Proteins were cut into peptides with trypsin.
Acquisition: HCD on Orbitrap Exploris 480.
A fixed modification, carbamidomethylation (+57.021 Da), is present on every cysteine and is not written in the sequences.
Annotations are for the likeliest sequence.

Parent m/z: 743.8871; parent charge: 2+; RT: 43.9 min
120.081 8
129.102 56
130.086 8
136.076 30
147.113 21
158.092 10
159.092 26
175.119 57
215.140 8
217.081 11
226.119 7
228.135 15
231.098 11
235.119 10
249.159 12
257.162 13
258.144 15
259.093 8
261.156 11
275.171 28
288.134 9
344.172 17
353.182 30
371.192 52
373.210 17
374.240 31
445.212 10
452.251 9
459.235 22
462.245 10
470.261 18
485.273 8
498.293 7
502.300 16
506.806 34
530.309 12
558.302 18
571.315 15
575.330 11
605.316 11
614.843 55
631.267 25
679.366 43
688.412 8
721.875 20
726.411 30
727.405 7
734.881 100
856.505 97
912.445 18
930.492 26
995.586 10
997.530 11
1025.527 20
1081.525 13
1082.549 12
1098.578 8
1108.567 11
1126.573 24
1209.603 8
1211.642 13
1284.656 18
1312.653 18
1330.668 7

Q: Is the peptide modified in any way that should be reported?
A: None.

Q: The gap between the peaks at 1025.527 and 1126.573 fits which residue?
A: A gap of 101.046 fits threonine (T), residue mass 101.048.

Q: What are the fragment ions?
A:
y_1 +R	175.119
y_3 +TW	462.245
y_4 +I	575.330
y_5 +I	688.412
y_7 +PA	856.505
y_8(2+) +R	506.806
y_10(2+) +SE	614.843
y_11(2+) +E	679.366
b_2 +EE	259.093
b_5 +SER	631.267
b_8 +PAI	912.445
b_9 +I	1025.527
b_10 +T	1126.573
b_11 +W	1312.653
y_1-17	158.092
y_2-17	344.172
y_4-17	558.302
y_8-17	995.586
y_8-17(2+)	498.293
y_10-17	1211.642
b_10-18	1108.567
a_2	231.098
a_9	997.530
a_10	1098.578
a_11	1284.656
precursor-18(2+)	734.881
internal-IT	215.140
internal-ES	217.081
internal-TW	288.134
immonium W	159.092

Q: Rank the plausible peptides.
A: EESERPAIITWR - almost certain, 99%